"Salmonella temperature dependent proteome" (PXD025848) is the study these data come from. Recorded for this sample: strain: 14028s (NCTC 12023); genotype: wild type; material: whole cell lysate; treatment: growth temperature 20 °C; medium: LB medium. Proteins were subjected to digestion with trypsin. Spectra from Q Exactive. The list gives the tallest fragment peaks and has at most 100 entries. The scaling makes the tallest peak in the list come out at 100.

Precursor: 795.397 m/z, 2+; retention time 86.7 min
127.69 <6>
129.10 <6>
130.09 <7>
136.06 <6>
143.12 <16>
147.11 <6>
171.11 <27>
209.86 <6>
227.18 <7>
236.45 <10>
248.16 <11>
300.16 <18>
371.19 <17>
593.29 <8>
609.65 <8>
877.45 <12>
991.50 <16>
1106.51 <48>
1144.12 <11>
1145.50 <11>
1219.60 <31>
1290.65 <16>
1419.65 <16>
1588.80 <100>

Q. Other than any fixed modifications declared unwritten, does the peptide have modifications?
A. Yes, it carries carbamidomethylation on C8.

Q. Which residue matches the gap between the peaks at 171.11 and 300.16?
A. For a gap of 129.05, the match is glutamate (E), with residue mass 129.04.

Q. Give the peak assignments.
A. y1 +K = 147.11 | y2 +T = 248.16 | y7 = 877.45 | y8 +N = 991.50 | y9 +D = 1106.51 | y10 +L = 1219.60 | y11 +A = 1290.65 | b2 +AV = 171.11 | b3 +E = 300.16 | b4 +A = 371.19 | y1-H2O = 129.10 | y1-NH3 = 130.09 | a2 = 143.12

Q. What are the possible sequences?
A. AVEALDNC[Carbamidomethyl]IEQVTK, probability 0.99

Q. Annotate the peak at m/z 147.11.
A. The identity of the m/z 147.11 peak is y1: the last residue (K), charge 1+.

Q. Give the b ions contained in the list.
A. b2, b3 and b4.